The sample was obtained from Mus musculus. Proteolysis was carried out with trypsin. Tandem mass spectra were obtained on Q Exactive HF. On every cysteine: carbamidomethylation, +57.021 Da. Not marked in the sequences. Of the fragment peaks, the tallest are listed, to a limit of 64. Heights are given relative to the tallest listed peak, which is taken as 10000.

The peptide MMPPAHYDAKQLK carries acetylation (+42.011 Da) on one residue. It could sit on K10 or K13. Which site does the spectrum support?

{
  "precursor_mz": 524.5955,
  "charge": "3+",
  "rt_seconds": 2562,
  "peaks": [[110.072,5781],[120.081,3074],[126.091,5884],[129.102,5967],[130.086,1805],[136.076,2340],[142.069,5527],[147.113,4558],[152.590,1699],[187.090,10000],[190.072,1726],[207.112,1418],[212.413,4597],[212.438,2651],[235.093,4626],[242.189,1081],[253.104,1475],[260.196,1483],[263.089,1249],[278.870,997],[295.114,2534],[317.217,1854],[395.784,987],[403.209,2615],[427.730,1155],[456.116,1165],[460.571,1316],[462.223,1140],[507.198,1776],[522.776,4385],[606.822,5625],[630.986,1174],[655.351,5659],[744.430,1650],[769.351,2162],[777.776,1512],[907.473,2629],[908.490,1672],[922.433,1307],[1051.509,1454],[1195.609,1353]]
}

The ion evidence from y1 at 147.113 and y2 at 260.196 matches a modified K10 and not a modification on K13. The peptide is MMPPAHYDAK[Acetyl]QLK, with the modification on K10.

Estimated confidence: confident
Peaks accounted for: 110.072 = imm H | 126.091 = imm K(ac)-NH3 | 129.102 = y1-H2O | 130.086 = y1-NH3 | 136.076 = imm Y | 147.113 = y1 | 235.093 = a2 | 260.196 = y2 | 263.089 = b2 | 403.209 = int. PPAH | 522.776 = y8++ | 606.822 = y10++ | 655.351 = y11++ | 744.430 = y6 | 907.473 = y7 | 1195.609 = y10-NH3